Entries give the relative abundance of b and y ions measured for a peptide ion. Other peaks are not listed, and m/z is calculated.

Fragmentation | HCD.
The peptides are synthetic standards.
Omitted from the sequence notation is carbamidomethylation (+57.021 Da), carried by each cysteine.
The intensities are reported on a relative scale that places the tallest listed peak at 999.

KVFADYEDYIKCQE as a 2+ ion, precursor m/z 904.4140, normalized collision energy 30
148.06 [46] [y1] 228.17 [204] [b2] 276.12 [140] [y2] 375.24 [149] [b3] 436.15 [641] [y3] 446.28 [126] [b4] 561.30 [290] [b5] 564.24 [999] [y4] 677.33 [213] [y5] 724.37 [106] [b6]
766.86 [168] [b12^2] 790.83 [15] [y12^2] 830.89 [150] [b13^2] 840.39 [221] [y6] 853.41 [116] [b7] 955.42 [128] [y7] 968.44 [262] [b8] 1084.46 [102] [y8] 1131.50 [293] [b9] 1244.58 [427] [b10]
1247.52 [107] [y9] 1362.55 [78] [y10] 1372.68 [95] [b11] 1433.59 [65] [y11] 1580.66 [31] [y12]

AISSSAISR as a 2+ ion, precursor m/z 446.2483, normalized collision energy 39
175.12 [169] [y1] 185.13 [180] [b2] 262.15 [79] [y2] 272.16 [38] [b3] 359.19 [18] [b4] 375.24 [76] [y3] 446.27 [128] [y4] 533.30 [147] [y5] 620.34 [194] [y6] 707.37 [999] [y7]
820.45 [13] [y8]

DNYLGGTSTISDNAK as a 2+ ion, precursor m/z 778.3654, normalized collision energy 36
147.11 [33] [y1] 218.15 [38] [y2] 230.08 [999] [b2] 332.19 [108] [y3] 393.14 [193] [b3] 447.22 [77] [y4] 506.22 [4] [b4] 534.25 [247] [y5] 563.25 [5] [b5] 620.27 [3] [b6]
647.34 [63] [y6] 748.38 [49] [y7] 835.42 [74] [y8] 936.46 [26] [y9] 993.48 [57] [y10] 1050.51 [212] [y11] 1163.59 [59] [y12] 1326.65 [7] [y13]

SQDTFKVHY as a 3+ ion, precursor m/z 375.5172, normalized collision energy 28
182.08 [969] [y1] 216.10 [400] [b2] 273.66 [43] [y4^2] 319.14 [815] [y2] 331.12 [80] [b3] 347.19 [326] [y5^2] 397.71 [655] [y6^2] 418.21 [544] [y3] 455.23 [999] [y7^2] 519.26 [197] [y8^2]
546.30 [702] [y4] 693.37 [461] [y5] 794.42 [143] [y6] 806.40 [45] [b7] 909.45 [70] [y7]

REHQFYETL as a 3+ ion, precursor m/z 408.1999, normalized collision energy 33
132.10 [430] [y1] 212.11 [29] [b3^2] 233.15 [74] [y2] 276.14 [999] [b4^2] 286.15 [63] [b2] 349.67 [437] [b5^2] 423.21 [411] [b3] 431.20 [83] [b6^2] 495.73 [37] [b7^2] 551.27 [543] [b4]
698.34 [426] [b5] 861.40 [64] [b6] 990.44 [61] [b7]

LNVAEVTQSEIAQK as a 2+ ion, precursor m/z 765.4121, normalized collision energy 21
147.11 [172] [y1] 228.13 [724] [b2] 275.17 [149] [y2] 327.20 [559] [b3] 346.21 [423] [y3] 398.24 [287] [b4] 459.29 [161] [y4] 527.28 [326] [b5] 566.80 [12] [y10^2] 588.34 [102] [y5]
602.31 [26] [y11^2] 626.35 [375] [b6] 651.85 [213] [y12^2] 675.37 [369] [y6] 708.87 [52] [y13^2] 727.40 [105] [b7] 803.43 [279] [y7] 855.46 [115] [b8] 904.47 [999] [y8] 942.49 [58] [b9]
1003.54 [593] [y9] 1071.53 [74] [b10] 1132.58 [562] [y10] 1184.62 [146] [b11] 1203.62 [614] [y11] 1255.65 [56] [b12] 1302.69 [180] [y12] 1383.71 [56] [b13] 1416.73 [12] [y13]

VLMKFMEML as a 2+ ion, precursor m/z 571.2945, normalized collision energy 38
132.10 [999] [y1] 213.16 [772] [b2] 263.14 [424] [y2] 472.30 [122] [b4] 619.36 [290] [b5] 750.40 [194] [b6] 879.45 [395] [b7]

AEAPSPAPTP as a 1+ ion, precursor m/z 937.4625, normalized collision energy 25
314.17 [377] [y3] 482.26 [916] [y5] 624.30 [980] [b7] 666.35 [999] [y7] 737.38 [377] [y8] 822.40 [902] [b9]